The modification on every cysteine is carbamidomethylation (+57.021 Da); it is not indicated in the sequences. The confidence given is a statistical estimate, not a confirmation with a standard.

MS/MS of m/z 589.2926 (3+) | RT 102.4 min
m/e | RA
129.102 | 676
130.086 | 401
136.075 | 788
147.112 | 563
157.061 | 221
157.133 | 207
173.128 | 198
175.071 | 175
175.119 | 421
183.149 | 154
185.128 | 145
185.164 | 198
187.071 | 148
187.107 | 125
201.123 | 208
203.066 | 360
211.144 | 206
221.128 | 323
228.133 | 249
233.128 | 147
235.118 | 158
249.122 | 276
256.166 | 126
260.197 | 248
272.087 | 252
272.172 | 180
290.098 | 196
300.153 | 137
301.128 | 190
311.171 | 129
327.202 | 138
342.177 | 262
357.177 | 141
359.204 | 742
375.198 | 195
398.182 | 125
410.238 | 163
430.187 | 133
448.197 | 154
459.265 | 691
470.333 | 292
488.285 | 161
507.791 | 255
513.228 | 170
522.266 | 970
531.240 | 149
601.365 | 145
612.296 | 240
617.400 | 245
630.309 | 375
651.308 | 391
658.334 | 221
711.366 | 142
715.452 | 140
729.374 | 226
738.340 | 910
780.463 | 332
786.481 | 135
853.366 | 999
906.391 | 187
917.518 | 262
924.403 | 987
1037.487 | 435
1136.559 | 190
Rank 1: SDSLAGVVIADSEYPSR (near certain)
Modified residues: none; Elemental formula: C75H120N20O29; Theoretical neutral mass: 1764.8530 Da; Precursor error: +1.7 ppm; Intensity explained: 58%; Bonds covered: 12 of 16; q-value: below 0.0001; Protein: Synaptobrevin homolog YKT6 (Ykt6, Q9CQW1); Position in protein: 72-88; Taxon: Mus musculus
Fragment matches: y1 175.119 | y3 359.204 | y4 522.266 | y5 651.308 | y6 738.340 | y7 853.366 | y8 924.403 | y9 1037.487 | y10 1136.559 | b2 203.066 | b3 290.098 | b6 531.240 | b7 630.309 | b8 729.374 | y3-NH3 342.177 | y8-H2O 906.391 | b3-H2O 272.087 | b6-H2O 513.228 | b7-H2O 612.296 | b8-H2O 711.366 | a2 175.071 | internal LA-CO 157.133 | internal SL-CO 173.128 | internal LA 185.128 | internal AD 187.071 | internal SL 201.123 | internal AGV 228.133 | internal GVV 256.166 | internal IAD 300.153 | internal AGVV 327.202 | Y immonium 136.075

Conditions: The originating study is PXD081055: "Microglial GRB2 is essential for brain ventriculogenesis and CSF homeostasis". Material from Mus musculus was analysed. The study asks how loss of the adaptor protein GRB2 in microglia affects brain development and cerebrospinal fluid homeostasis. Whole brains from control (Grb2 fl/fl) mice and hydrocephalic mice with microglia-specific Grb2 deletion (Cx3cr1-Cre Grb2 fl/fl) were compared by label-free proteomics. Conditions of this sample: material: whole brain; genotype: microglia-specific Grb2 knockout (Cx3cr1-Cre Grb2 fl/fl); health: hydrocephalus. The enzyme used for digestion was trypsin. Which instrument and fragmentation? Q Exactive Plus and HCD.